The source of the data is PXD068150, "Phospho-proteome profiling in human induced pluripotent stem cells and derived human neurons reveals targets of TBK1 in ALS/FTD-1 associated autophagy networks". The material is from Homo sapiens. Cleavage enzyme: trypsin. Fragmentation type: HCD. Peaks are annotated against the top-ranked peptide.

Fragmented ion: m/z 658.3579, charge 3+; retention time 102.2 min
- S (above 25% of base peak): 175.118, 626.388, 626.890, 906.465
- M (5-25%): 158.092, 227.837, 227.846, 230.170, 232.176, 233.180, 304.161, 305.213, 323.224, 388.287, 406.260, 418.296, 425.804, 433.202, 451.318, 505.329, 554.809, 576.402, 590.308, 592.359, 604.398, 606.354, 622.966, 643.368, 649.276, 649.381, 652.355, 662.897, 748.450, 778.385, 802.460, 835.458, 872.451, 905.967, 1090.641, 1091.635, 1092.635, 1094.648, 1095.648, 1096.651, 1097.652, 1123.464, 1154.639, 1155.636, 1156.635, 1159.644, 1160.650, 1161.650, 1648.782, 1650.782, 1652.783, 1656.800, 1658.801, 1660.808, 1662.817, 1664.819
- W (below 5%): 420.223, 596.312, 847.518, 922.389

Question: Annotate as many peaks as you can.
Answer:
* 158.092 = y1-NH3
* 175.118 = y1
* 304.161 = y2
* 305.213 = intact tag
* 418.296 = b1
* 425.804 = b2 2+
* 433.202 = y3
* 606.354 = b5 2+
* 649.276 = y5
* 652.355 = p-H2O 3+
* 662.897 = b6 2+
* 778.385 = y10 2+
* 835.458 = b9 2+
* 922.389 = y7
* 1123.464 = y9

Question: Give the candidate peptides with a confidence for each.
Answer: (tmtpro)-LK(tmtpro)NSC(cam)ISEEER (confidence 0.99)

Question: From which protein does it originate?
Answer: Ras GTPase-activating-like protein IQGAP2 (IQGAP2, Q13576), residues 272 to 282.